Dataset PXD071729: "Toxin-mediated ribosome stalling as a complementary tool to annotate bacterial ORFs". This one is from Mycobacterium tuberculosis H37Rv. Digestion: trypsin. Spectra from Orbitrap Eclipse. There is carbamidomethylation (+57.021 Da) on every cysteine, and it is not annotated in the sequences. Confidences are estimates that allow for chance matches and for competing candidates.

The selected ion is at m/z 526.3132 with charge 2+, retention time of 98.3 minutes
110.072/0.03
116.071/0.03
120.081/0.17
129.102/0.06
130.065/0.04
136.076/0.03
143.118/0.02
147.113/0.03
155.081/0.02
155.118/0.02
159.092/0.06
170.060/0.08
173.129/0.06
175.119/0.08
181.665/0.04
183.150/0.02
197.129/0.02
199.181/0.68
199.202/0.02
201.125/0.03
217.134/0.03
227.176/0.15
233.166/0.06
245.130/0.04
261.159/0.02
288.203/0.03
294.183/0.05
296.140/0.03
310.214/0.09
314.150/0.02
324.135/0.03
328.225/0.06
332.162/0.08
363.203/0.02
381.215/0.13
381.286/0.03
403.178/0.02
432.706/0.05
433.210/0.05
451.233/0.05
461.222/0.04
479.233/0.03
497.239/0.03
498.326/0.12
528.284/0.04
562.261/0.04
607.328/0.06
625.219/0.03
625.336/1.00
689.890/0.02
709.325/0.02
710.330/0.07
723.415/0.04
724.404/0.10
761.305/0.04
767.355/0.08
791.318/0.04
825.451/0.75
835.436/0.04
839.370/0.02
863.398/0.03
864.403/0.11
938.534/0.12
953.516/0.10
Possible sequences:
1. IITVPFSFK [0.99]
Calculated mass: 1050.6114 Da
Precursor error: +0.5 ppm
Explained intensity: 69%
From protein: Cobalamin biosynthesis protein CobN (cobN, O53498)
Identified fragments: 120.081 Imm-F, 129.102 y1-H2O, 147.113 y1, 173.129 int TV-CO, 197.129 int VP, 199.181 a2, 201.125 int TV, 217.134 int PF-CO, 227.176 b2, 245.130 int PF, 294.183 y2, 310.214 b3-H2O, 314.150 int PFS-H2O, 328.225 b3, 332.162 int PFS, 363.203 y3-H2O, 381.215 y3, 479.233 int PFSF, 528.284 y4, 607.328 y5-H2O, 625.336 y5, 724.404 y6, 825.451 y7, 938.534 y8